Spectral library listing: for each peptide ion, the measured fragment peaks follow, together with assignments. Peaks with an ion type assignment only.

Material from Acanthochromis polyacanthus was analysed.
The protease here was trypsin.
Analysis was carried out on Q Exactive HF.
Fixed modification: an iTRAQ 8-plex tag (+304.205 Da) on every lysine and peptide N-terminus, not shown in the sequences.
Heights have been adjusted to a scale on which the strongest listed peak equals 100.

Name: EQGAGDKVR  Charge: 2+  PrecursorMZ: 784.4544
peak 175.119 I=57 (y1),
peak 305.210 I=30 (intact tag),
peak 406.256 I=8 (a1),
peak 434.253 I=100 (b1),
peak 562.308 I=28 (b2),
peak 619.332 I=10 (b3),
peak 690.367 I=10 (b4),
peak 706.489 I=58 (y3),
peak 775.445 I=10 (precursor-H2O++),
peak 775.930 I=10 (precursor-NH3++),
peak 862.419 I=33 (b6),
peak 878.527 I=13 (y5),
peak 1006.588 I=39 (y7),
peak 1116.642 I=10 (y8-H2O),
peak 1117.638 I=22 (y8-NH3),
peak 1134.655 I=42 (y8)
How sure: confident, 99%

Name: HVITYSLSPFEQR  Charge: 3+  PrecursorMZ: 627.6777
peak 101.072 I=5 (imm(Q)),
peak 102.056 I=6 (imm(E)),
peak 110.072 I=58 (imm(H)),
peak 136.076 I=45 (imm(Y)),
peak 158.093 I=11 (y1-NH3),
peak 173.129 I=10 (internal-SL-CO),
peak 175.119 I=40 (y1),
peak 201.124 I=10 (internal-SL),
peak 217.134 I=9 (internal-PF-CO),
peak 221.637 I=24 (b1++),
peak 245.129 I=5 (internal-PF),
peak 271.173 I=13 (b2++),
peak 286.149 I=6 (y2-NH3),
peak 303.178 I=26 (y2),
peak 305.210 I=37 (intact tag),
peak 414.274 I=14 (a1),
peak 432.220 I=10 (y3),
peak 442.269 I=100 (b1),
peak 541.339 I=37 (b2),
peak 579.288 I=4 (y4),
peak 654.419 I=11 (b3),
peak 659.315 I=11 (y5-NH3),
peak 676.341 I=44 (y5),
peak 737.460 I=5 (b4-H2O),
peak 763.372 I=34 (y6),
peak 876.456 I=15 (y7),
peak 963.494 I=19 (y8),
peak 1126.548 I=11 (y9),
peak 1227.597 I=17 (y10)
How sure: confident, 99%